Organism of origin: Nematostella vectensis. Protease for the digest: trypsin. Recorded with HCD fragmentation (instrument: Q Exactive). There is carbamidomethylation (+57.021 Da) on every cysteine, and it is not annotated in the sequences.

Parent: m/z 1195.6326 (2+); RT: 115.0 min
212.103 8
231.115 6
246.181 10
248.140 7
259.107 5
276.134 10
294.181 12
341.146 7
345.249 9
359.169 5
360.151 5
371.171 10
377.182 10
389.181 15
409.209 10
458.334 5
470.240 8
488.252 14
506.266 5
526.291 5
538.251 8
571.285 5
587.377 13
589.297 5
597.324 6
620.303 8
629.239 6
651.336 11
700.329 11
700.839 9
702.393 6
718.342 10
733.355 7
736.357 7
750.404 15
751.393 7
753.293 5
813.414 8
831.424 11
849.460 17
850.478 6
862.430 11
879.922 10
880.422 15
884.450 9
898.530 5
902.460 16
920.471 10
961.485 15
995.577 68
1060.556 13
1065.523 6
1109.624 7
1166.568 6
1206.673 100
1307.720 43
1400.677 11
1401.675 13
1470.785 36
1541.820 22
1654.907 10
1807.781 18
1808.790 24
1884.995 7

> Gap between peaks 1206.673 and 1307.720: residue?
For a gap of 101.047, the match is threonine (T), with residue mass 101.048.

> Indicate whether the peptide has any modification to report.
None.

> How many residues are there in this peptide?
Peptide length = 22 residues.

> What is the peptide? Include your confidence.
GFTTVTELAYTPNPPVDEIVVK
Conf.: 0.99
Lower-ranked matches: -

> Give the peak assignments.
212.10 int. PN; 246.18 y2; 294.18 int. PPV; 345.25 y3; 389.18 b4-H2O; 409.21 int. PPVD; 458.33 y4; 488.25 b5-H2O; 506.27 b5; 538.25 int. PPVDE; 587.38 y5; 589.30 b6-H2O; 620.30 int. PNPPVD; 651.34 int. PPVDEI; 718.34 b7-H2O; 736.36 b7; 831.42 b8-H2O; 898.53 y8; 902.46 b9-H2O; 920.47 b9; 995.58 y9; 1065.52 b10-H2O; 1109.62 y10; 1166.57 b11-H2O; 1206.67 y11; 1307.72 y12; 1470.79 y13; 1541.82 y14; 1654.91 y15; 1885.00 y17

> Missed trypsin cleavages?
Count: 0.

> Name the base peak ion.
The peak at m/z 1206.673 comes from y11, that is, the last 11 residues (PNPPVDEIVVK), charge 1+.

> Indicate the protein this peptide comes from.
Amidohydrolase 3 domain-containing protein (NEMVEDRAFT_v1g202708, A7RVE1), residues 231 to 252 (not unique: other genes encoding it, 2).